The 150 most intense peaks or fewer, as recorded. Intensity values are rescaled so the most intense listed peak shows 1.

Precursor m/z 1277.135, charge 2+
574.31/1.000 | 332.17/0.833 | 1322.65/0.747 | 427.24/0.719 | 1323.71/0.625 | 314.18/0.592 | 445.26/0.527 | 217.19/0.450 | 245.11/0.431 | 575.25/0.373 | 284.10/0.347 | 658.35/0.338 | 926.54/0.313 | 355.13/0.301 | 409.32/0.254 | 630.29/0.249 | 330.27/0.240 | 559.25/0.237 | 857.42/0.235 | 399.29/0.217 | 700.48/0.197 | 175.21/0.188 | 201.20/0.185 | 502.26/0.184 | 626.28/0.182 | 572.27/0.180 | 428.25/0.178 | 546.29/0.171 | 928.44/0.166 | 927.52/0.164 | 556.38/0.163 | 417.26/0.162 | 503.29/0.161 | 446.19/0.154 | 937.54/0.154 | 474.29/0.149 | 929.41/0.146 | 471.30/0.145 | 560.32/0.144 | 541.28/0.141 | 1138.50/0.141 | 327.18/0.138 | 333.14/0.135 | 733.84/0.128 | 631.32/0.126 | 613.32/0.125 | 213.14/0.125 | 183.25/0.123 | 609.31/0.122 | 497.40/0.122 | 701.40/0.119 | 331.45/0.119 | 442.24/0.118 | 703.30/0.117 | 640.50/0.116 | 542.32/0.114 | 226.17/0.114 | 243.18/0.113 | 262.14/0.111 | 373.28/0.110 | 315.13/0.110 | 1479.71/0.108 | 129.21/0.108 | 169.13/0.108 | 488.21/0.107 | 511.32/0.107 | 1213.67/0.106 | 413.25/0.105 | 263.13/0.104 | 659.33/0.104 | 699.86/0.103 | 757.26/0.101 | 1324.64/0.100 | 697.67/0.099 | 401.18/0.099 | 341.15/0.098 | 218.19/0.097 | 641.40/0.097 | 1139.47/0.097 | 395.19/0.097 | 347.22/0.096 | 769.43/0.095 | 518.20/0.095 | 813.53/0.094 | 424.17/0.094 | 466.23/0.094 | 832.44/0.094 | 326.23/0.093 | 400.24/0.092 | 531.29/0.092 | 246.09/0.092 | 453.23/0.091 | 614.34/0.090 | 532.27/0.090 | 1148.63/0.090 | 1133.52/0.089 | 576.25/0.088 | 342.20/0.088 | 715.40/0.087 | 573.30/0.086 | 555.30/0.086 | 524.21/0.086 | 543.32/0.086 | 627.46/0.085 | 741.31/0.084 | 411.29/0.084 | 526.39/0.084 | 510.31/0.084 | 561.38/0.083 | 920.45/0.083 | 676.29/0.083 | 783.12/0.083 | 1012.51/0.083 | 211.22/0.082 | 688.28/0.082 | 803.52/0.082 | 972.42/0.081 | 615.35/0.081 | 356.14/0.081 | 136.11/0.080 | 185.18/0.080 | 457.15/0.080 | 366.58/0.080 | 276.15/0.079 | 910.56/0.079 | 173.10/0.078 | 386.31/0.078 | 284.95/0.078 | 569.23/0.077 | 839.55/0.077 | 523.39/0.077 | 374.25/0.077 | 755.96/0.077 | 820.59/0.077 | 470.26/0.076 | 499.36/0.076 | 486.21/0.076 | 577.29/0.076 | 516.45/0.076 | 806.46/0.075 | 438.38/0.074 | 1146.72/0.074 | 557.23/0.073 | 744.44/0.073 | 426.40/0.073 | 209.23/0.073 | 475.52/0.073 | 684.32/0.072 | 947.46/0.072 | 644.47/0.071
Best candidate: (+26)-AFSLEPDAAFGVPSPDLIQYFSR, 90%
Modifications: an acetaldehyde adduct on the N-terminus
Calculated monoisotopic mass: 2552.2587 Da
Explained intensity: 43%
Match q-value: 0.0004
Neutral mass: 2552.255 Da
Order taken from the database: A1-F2, P6-A8, F10-V12, P13-S14, P15-D16
Peak identities: {"136.11": "imm. Y", "175.21": "y(1)", "217.19": "a(2)", "245.11": "b(2)", "262.14": "y(2)", "314.18": "b(3)-H2O", "332.17": "b(3)", "409.32": "y(3)", "417.26": "a(4)", "427.24": "b(4)-H2O", "428.25": "b(4)-H2O M+1", "445.26": "b(4)", "446.19": "b(4) M+1", "546.29": "a(5)", "555.30": "y(4)-NH3", "556.38": "b(5)-H2O", "557.23": "b(5)-H2O M+1", "572.27": "y(4)", "573.30": "y(4) M+1", "574.31": "b(5)", "575.25": "b(5) M+1", "700.48": "y(5)", "813.53": "y(6) or y(14)++", "839.55": "b(8)-H2O", "857.42": "b(8)", "910.56": "b(9)-H2O", "926.54": "y(7)", "927.52": "y(7) M+1", "928.44": "b(9)", "1138.50": "y(9)", "1139.47": "y(9) M+1", "1322.65": "y(11)", "1323.71": "y(11) M+1"}

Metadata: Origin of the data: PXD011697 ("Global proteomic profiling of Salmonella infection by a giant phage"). Conditions of this sample: organism: Salmonella enterica serovar Typhimurium; material: cells; medium: M9CA medium with glucose. The peptides result from digestion with trypsin. The peptides were measured on Orbitrap Fusion Lumos. Fragment m/z values are accurate only to about 0.5.